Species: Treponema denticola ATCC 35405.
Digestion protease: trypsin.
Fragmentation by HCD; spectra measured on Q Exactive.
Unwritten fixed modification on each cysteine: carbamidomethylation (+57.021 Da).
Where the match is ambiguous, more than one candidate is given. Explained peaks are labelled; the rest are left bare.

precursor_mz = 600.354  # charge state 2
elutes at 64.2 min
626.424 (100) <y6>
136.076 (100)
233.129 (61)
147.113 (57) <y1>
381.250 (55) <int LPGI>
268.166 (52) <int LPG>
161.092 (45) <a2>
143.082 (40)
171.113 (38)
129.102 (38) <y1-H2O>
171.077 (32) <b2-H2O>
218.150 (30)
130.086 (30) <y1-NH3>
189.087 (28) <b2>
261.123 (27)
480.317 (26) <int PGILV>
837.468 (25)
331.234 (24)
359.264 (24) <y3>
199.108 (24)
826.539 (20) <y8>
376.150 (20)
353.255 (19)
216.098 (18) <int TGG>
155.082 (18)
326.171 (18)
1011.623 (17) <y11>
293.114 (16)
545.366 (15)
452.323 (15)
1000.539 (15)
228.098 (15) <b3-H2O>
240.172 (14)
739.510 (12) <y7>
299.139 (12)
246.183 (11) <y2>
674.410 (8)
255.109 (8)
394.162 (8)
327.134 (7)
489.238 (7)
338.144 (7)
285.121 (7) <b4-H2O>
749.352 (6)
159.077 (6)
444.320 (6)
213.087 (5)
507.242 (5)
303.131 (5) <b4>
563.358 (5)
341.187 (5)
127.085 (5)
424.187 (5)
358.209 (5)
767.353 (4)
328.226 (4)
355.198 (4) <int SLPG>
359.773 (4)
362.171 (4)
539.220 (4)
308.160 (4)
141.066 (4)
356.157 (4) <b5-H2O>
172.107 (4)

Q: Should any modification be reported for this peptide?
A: No.

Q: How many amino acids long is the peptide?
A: Residue count: 13.

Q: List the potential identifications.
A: STGGASLPGILVK [99%]
Likely co-fragmented peptide: TPYYETLLAK (2+), giving b2 199.108, y2 218.150, y3 331.234, b3 362.171, y4 444.320, y5 545.366, y6 674.410, y7 837.468, y8 1000.539